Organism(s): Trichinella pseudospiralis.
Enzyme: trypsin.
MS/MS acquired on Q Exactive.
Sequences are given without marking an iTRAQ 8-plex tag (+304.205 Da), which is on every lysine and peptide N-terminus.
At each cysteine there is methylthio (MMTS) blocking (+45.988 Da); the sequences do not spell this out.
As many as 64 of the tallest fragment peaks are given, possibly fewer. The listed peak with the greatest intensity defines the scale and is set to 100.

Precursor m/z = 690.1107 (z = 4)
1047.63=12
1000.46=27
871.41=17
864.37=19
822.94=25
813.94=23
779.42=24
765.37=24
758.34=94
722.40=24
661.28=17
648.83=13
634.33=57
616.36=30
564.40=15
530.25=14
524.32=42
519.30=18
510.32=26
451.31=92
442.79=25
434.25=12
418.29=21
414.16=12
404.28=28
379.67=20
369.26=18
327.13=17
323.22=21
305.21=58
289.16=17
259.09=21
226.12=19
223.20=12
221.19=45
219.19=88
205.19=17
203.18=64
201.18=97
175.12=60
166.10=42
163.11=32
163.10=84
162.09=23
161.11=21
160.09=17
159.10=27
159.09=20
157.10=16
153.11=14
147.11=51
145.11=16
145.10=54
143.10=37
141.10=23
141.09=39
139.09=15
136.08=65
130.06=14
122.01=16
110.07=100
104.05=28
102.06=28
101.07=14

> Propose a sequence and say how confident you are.
KFYPSPDNSIEIPMMSHR (0.99)

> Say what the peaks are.
102.06 = imm E, 104.05 = imm M, 110.07 = imm H, 136.08 = imm Y, 175.12 = y1, 327.13 = internal-PDN, 369.26 = b1²⁺, 379.67 = y6²⁺, 414.16 = internal-SPDN, 442.79 = b2²⁺, 524.32 = b3²⁺, 530.25 = y4, 616.36 = b5²⁺, 661.28 = y5, 722.40 = b7²⁺, 758.34 = y6, 779.42 = b8²⁺, 813.94 = b9-H2O²⁺, 822.94 = b9²⁺, 871.41 = y7, 1000.46 = y8, 1047.63 = b3

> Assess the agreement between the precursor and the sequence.
The deviation from the calculated m/z of 690.1133 is -3.7 ppm.

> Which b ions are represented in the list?
b1, b2, b3, b5, b7, b8 and b9.

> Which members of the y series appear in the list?
y1, y4, y5, y6, y7 and y8.

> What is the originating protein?
Actin-related protein 2/3 complex subunit 2 (Arpc2, A0A0V1K234), residues 201 to 218 (other genes whose proteins hold it: 1).